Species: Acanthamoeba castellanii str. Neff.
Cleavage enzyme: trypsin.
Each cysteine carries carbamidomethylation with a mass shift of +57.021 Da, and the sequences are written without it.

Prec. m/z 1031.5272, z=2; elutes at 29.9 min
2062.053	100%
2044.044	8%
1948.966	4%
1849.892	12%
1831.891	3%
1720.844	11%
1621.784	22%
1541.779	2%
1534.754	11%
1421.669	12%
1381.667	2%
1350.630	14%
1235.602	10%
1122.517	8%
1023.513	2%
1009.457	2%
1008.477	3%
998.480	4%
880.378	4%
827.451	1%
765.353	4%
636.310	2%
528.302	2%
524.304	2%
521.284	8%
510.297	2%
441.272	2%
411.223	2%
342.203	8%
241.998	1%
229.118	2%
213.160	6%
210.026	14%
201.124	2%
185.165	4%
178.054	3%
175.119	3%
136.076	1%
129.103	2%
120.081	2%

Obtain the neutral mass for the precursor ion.
The neutral mass is 2061.040 Da, from (m/z − 1.00728) × 2.

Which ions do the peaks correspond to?
175.12 y1, 521.28 y4, 636.31 y5, 765.35 y6, 880.38 y7, 1008.48 y8, 1122.52 y9, 1235.60 y10, 1350.63 y11, 1421.67 y12, 1534.75 y13, 1621.78 y14, 1720.84 y15, 1849.89 y16, 1948.97 y17, 213.16 b2, 342.20 b3, 441.27 b4, 528.30 b5, 827.45 b8, 1541.78 b14, 1831.89 y16-H2O, 510.30 b5-H2O, 185.17 a2, 2062.05 prec, 201.12 internal-SL, 229.12 internal-VE, 120.08 imm F

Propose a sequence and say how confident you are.
* IVEVSLADLNKDEDQAFR | 0.99

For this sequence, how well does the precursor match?
The error is +1.0 ppm relative to the theoretical m/z of 1031.5262.

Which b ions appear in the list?
b2, b3, b4, b5, b8 and b14.

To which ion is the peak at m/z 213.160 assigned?
The m/z 213.160 peak is b2, meaning the first 2 residues (IV), charge 1+.

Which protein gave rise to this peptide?
Small ribosomal subunit protein eS1 (ACA1_220040, L8GQT3), residues 66 to 83.